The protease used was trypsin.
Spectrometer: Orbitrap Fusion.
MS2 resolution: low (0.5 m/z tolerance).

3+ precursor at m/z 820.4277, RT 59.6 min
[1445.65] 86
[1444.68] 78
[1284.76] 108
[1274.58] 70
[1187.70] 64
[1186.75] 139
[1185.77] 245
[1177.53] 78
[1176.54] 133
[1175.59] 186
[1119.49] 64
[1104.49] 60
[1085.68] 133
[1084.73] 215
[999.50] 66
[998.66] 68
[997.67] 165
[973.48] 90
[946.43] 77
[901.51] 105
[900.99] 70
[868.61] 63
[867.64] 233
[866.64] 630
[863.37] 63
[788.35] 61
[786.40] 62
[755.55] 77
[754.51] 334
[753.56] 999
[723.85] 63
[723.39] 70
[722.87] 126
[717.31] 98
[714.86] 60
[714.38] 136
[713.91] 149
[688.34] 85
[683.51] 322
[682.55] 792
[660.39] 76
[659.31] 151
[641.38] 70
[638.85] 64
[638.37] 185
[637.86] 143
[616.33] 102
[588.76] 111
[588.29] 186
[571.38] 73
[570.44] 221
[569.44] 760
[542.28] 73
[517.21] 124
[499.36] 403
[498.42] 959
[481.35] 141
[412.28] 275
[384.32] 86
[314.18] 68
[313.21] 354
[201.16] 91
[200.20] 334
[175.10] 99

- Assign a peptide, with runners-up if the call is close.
  AQLVSC[Carbamidomethyl]PGC[Carbamidomethyl]MAVTSMLALAPLIR
Certainty: 99%
Alternatives: n/a

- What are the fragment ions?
  y1	175.10
y4	498.42
y5	569.44
y6	682.55
y7	753.56
y8	866.64
y9	997.67
y10	1084.73
y11	1185.77
y12	1284.76
y17++	900.99
b2	200.20
b3	313.21
b4	412.28
b6	659.31
b9	973.48
b10	1104.49
b11	1175.59
b11++	588.29
b12	1274.58
b12++	637.86
b13++	688.34
b6-H2O	641.38
b14-H2O	1444.68
b14-NH3	1445.65
b14-H2O++	722.87
b15-H2O++	788.35
y3-NH3 or a4	384.32
b5-H2O or y4-NH3	481.35
y5 isotope	570.44
b6 isotope	660.39
y6 isotope	683.51
y7 isotope	754.51
y8 isotope	867.64
y9 isotope	998.66
y10 isotope	1085.68
b11 isotope	1176.54
y11 isotope	1186.75

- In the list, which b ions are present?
  b2, b3, b4, b6, b9, b10, b11, b12 and b13.

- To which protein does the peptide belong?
  Putative [LysW]-L-2-aminoadipate/[LysW]-L-glutamate phosphate reductase (lysY, A9A1K6), residues 141 to 163.

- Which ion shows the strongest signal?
  m/z: 753.56 | Ion: y7 | Description: the last 7 residues (ALAPLIR), charge 1+

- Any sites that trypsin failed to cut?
  There are none.